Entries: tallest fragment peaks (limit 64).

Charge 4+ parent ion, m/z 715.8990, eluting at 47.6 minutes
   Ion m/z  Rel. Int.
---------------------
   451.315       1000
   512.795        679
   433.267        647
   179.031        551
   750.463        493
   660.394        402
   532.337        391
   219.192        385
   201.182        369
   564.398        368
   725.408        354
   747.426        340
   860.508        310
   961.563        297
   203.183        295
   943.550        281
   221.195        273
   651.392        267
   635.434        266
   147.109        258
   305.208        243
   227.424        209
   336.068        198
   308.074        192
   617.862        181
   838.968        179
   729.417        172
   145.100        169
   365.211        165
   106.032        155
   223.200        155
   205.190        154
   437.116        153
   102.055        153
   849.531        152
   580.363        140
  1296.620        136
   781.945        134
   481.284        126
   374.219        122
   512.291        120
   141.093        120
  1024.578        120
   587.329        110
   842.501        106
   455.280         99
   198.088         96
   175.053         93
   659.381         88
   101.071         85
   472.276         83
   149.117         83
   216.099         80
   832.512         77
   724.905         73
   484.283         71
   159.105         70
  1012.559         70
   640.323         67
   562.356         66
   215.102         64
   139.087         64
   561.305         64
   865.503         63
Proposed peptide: (+304.21)-K(+304.21)D(+57.02)DPLTNLNTAFDVAEK(+304.21)
Conf.: 0.80
Other candidates: (+304.21)-K(+304.21)DD(+57.02)PLTNLNTAFDVAEK(+304.21) (prob. 0.10)
Same sequence; the site is what is uncertain.
Measured neutral mass: 2859.567 Da
Identified fragments for the leading candidate:
* 102.06 = imm. E
* 305.21 = intact tag
* 451.32 = y1
* 455.28 = b2++
* 512.80 = b3++
* 562.36 = y2-H2O
* 580.36 = y2
* 617.86 = b5++
* 651.39 = y3
* 659.38 = b6-H2O++
* 725.41 = b7++
* 750.46 = y4
* 781.95 = b8++
* 838.97 = b9++
* 1012.56 = y6
* 1024.58 = b3

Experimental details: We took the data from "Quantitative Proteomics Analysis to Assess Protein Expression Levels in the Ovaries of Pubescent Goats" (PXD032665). Sampled organism(s): Capra hircus. Experimental condition: strain: Anhui white goat; material: ovary; itraq mix: prepubertal and pubertal ovaries. The proteins were cleaved with trypsin. The measurements were made on Q Exactive HF.